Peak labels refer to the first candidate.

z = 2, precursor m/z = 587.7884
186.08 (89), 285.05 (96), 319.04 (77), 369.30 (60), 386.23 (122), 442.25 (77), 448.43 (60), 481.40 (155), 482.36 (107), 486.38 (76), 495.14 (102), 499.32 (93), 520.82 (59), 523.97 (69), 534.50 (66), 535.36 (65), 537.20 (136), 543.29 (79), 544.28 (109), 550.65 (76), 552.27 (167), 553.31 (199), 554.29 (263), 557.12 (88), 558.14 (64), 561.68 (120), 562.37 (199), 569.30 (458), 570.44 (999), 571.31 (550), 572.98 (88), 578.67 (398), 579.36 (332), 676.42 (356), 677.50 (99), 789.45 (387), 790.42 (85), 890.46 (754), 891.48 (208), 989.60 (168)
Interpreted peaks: b2 186.08, b3 285.05, b4-NH3 369.30, b4 386.23, y4 448.43, b5-H2O 481.40, y9++ 495.14, b5 499.32, y10-H2O++ 543.29, y5-H2O 544.28, y10++ 552.27, y5 562.37, precursor-H2O++ 578.67, y6 676.42, y6 13C 677.50, y7 789.45, y7 13C 790.42, y8 890.46, y8 13C 891.48, y9 989.60
Suggested sequence: ANVTLNNEDGK 99%
Modifications: none | Molecular formula: C47H79N15O20 | Calculated mass: 1173.5626 Da | Bond coverage: 7 of 10 | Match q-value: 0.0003 | From protein: Right handed beta helix region (SAMN02745229_04014, A0A1M6G2F1) | Organism: Butyrivibrio fibrisolvens

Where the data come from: The protease here was trypsin. MS2 fragmentation method: CID. The fragment scans are low resolution (about ±0.5 m/z).